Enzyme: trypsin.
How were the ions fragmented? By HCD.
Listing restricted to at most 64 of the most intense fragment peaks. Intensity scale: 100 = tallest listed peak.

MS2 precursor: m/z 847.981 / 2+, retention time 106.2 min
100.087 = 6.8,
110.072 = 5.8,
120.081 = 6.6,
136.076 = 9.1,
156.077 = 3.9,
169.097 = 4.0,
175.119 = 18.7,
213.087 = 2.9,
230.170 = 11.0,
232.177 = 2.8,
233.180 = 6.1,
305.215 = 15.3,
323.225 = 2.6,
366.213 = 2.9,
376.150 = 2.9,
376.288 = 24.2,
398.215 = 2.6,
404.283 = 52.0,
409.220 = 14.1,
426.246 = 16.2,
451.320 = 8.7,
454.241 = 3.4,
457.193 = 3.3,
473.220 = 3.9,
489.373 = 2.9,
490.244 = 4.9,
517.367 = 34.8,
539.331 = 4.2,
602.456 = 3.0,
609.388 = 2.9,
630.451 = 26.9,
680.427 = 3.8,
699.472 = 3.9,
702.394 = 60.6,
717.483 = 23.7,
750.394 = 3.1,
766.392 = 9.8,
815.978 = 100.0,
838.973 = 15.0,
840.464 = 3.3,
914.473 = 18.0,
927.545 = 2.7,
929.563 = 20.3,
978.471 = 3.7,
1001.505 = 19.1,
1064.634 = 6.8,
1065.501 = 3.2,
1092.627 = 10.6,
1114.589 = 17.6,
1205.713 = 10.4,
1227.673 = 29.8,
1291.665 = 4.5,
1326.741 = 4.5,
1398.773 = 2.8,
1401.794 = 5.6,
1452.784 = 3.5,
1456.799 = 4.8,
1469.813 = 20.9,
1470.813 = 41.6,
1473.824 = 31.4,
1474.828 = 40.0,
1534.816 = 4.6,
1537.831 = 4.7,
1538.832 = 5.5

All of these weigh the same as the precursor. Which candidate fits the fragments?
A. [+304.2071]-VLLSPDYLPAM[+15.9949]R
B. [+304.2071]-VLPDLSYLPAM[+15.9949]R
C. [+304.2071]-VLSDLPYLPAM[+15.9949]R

A
Matched fragment ions of the b and y series: 13 for A, 9 for B and 9 for C.

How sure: 99%
Peak annotations:
ion	m/z
Imm-Y	136.076
y1	175.119
intact tag	305.215
internal PDY	376.150
a1	376.288
b1	404.283
y4-CH4SO	426.246
y4-NH3	473.220
a2	489.373
y4	490.244
b2	517.367
y5-CH4SO	539.331
a3	602.456
b3	630.451
b4-H2O	699.472
y6-CH4SO	702.394
b4	717.483
y6	766.392
precursor-CH4SO++	815.978
precursor-H2O++	838.973
y8-CH4SO	914.473
b6	929.563
y8	978.471
y9-CH4SO	1001.505
a7	1064.634
y9	1065.501
b7	1092.627
y10-CH4SO	1114.589
b8	1205.713
y11-CH4SO	1227.673
y11	1291.665